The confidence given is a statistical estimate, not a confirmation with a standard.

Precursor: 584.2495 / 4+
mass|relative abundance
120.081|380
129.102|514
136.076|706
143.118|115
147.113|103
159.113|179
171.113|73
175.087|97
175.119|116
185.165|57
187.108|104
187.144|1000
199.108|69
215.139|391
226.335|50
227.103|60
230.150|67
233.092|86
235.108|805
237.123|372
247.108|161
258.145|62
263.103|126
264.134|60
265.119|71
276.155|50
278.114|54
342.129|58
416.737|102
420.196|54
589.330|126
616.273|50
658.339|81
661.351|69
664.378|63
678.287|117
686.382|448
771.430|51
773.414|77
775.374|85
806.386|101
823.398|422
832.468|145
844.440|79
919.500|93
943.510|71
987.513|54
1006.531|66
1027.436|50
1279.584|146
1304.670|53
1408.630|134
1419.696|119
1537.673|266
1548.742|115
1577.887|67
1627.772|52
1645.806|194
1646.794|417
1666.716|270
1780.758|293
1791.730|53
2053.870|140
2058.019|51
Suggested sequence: DFQYNEEEMRADKEEMNR - 99%
Formula: C95H144N28O37S2
Calculated mass: 2332.9689 Da
Mass error: +0.0 ppm
Cleavages seen: 9 of 17
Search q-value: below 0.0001
Observed mass: 2332.969 Da
Order taken from the database: D1-F2, Q3-Y4, M9-D12, E14-N17
Assigned peaks: 120.081 (F immonium), 136.076 (Y immonium), 175.119 (y1), 235.108 (a2), 263.103 (b2), 678.287 (y5), 806.386 (y6), 1027.436 (y16-H2O++), 1279.584 (y10), 1408.630 (y11), 1537.673 (y12), 1666.716 (y13), 1780.758 (y14), 2053.870 (y16-H2O)

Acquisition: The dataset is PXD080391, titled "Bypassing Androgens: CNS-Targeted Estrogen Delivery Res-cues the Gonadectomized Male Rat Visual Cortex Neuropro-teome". This one is from Rattus norvegicus. Sample details: strain: Brown Norway; material: visual cortex. The sample was digested using trypsin. The instrument was Orbitrap Exploris 480.